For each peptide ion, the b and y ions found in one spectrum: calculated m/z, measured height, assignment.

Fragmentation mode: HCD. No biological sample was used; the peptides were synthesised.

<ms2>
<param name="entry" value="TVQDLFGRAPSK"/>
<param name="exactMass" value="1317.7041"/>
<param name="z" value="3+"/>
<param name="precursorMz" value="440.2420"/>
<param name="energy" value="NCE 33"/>
<mz_array>147.113 201.123 234.145 308.182 329.182 331.198 381.716 402.235 438.259 495.772 543.291 558.336 559.801 609.336 615.357 762.426 875.510 990.537</mz_array>
<intensity_array>0.31 0.78 0.10 0.08 0.03 0.21 0.28 0.08 0.31 0.23 0.03 0.07 0.29 0.06 0.91 1.00 0.47 0.27</intensity_array>
<assignment>"y1" "b2" "y2" "y6++" "b3" "y3" "y7++" "y4" "y8++" "y9++" "b10++" "y5" "y10++" "y11++" "y6" "y7" "y8" "y9"</assignment>
</ms2>

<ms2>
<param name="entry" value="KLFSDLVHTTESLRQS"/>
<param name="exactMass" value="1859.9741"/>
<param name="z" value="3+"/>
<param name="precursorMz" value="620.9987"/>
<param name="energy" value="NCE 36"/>
<mz_array>106.050 234.108 242.186 389.255 390.210 470.766 476.287 503.294 529.765 571.814 579.299 590.326 591.314 635.841 636.335 679.851 693.355 704.398 719.368 736.871 803.466 810.405 814.444 820.416 866.947 921.464 940.525 1058.522 1157.591</mz_array>
<intensity_array>0.11 0.08 0.33 0.11 0.15 0.14 0.02 0.12 0.68 0.01 0.08 0.38 0.21 0.08 0.06 0.01 0.06 0.13 0.31 0.16 0.23 0.42 0.03 0.70 0.18 1.00 0.02 0.66 0.08</intensity_array>
<assignment>"y1" "y2" "b2" "b3" "y3" "b8++" "b4" "y4" "y9++" "b10++" "y10++" "y5" "b5" "y11++" "b11++" "b12++" "y12++" "b6" "y6" "y13++" "b7" "y14++" "b14++" "y7" "y15++" "y8" "b8" "y9" "y10"</assignment>
</ms2>

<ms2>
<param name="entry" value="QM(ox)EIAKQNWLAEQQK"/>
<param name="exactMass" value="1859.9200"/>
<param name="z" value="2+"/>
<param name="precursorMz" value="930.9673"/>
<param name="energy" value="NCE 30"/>
<mz_array>147.113 275.171 276.101 403.230 405.144 532.273 603.310 716.394 728.899 793.420 866.938 1016.516 1144.575 1272.670 1343.707</mz_array>
<intensity_array>0.13 0.27 0.17 0.52 0.21 0.62 1.00 0.21 0.19 0.52 0.25 0.79 0.82 0.74 0.89</intensity_array>
<assignment>"y1" "y2" "b2" "y3" "b3" "y4" "y5" "y6" "y12++" "y13++" "y14++" "y8" "y9" "y10" "y11"</assignment>
</ms2>

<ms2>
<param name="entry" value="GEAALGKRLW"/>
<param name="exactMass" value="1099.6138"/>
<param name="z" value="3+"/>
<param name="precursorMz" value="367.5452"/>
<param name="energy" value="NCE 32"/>
<mz_array>187.071 205.097 330.203 386.745 422.264 457.782 474.282 602.377 659.399 772.483 843.520</mz_array>
<intensity_array>0.14 0.04 0.18 0.33 0.13 0.08 0.11 0.11 1.00 0.29 0.06</intensity_array>
<assignment>"b2" "y1" "y5++" "y6++" "y7++" "y8++" "y3" "y4" "y5" "y6" "y7"</assignment>
</ms2>

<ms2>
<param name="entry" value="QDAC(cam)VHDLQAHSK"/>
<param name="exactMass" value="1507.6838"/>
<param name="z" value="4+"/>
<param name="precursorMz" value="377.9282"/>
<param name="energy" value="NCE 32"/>
<mz_array>147.113 186.106 221.624 234.145 244.093 312.495 315.130 342.195 345.517 371.204 398.861 399.709 442.241 454.867 468.238 470.203 517.773 570.299 597.788 683.383 798.410 935.469 1034.538</mz_array>
<intensity_array>0.28 0.14 0.08 0.94 0.04 0.21 0.09 0.08 0.05 0.51 0.07 0.05 0.59 0.06 1.00 0.10 0.35 0.27 0.18 0.27 0.47 0.14 0.05</intensity_array>
<assignment>"y1" "y3++" "y4++" "y2" "b2" "y8+++" "b3" "y6++" "y9+++" "y3" "y10+++" "y7++" "y4" "b12+++" "y8++" "b8++" "y9++" "y5" "y10++" "y6" "y7" "y8" "y9"</assignment>
</ms2>

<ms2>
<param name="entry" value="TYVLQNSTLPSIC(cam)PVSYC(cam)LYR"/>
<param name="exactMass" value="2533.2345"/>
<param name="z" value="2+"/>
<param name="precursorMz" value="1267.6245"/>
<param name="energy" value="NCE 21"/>
<mz_array>175.119 265.118 338.182 364.187 451.266 477.271 605.329 611.297 719.372 774.360 806.404 861.392 907.452 908.442 960.461 1020.536 1029.493 1057.514 1086.035 1117.589 1135.569 1204.621 1217.544 1317.705 1330.628 1417.660 1477.736 1514.713 1627.797 1673.857 1728.845 1815.877 1929.920</mz_array>
<intensity_array>0.06 0.02 0.04 0.08 0.03 0.05 0.05 0.07 0.05 0.04 0.06 0.12 0.08 0.03 0.01 0.40 0.04 0.19 0.05 0.01 0.03 0.01 0.30 0.07 0.03 0.03 0.04 1.00 0.09 0.02 0.04 0.03 0.02</intensity_array>
<assignment>"y1" "b2" "y2" "b3" "y3" "b4" "b5" "y4" "b6" "y5" "b7" "y6" "b8" "y15++" "y7" "b9" "y17++" "y8" "y18++" "b10" "y19++" "b11" "y9" "b12" "y10" "y11" "b13" "y12" "y13" "b15" "y14" "y15" "y16"</assignment>
</ms2>